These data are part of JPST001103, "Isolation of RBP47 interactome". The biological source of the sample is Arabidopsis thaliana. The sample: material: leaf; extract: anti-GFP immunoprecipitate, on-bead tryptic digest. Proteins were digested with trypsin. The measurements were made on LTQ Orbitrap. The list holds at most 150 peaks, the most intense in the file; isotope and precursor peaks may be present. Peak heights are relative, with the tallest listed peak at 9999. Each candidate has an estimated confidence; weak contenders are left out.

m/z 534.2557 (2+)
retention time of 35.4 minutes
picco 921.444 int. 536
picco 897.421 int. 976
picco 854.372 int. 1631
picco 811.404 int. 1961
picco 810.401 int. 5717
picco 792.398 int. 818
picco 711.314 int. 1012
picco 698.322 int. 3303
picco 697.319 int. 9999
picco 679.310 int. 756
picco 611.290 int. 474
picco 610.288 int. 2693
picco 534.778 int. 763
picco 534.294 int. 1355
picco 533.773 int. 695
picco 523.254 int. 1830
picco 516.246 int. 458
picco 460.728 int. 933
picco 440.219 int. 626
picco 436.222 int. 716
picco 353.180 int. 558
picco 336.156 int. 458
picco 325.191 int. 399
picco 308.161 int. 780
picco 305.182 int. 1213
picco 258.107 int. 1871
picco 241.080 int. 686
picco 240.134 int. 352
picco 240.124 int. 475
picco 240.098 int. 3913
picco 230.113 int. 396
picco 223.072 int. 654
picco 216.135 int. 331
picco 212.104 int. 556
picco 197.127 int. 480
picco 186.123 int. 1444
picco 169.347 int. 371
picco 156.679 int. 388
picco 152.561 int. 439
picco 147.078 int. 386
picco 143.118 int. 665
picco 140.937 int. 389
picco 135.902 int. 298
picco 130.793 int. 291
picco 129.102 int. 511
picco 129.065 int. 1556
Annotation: 305.182 [y3 +GTK]; 436.222 [y4 +M]; 523.254 [y5 +S]; 610.288 [y6 +S]; 697.319 [y7 +S]; 810.401 [y8 +I]; 258.107 [b2 +EQ]; 129.102 [y1-18]; 679.310 [y7-18]; 792.398 [y8-18]; 460.728 [y9-18^2+]; 240.098 [b2-18]; 241.080 [b2-17]; 353.180 [b3-18]; 440.219 [b4-18]; 230.113 [a2]; 611.290 [y6 isotope]; 698.322 [y7 isotope]; 811.404 [y8 isotope]
Peptide call: EQISSSMGTK
ID confidence: near certain
Modifications: none
Formula: C42H74N12O18S
Mass error: +0.3 ppm
Explained intensity: 68%
Bond coverage: 6 of 9
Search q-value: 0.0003
Neutral mass: 1066.497 Da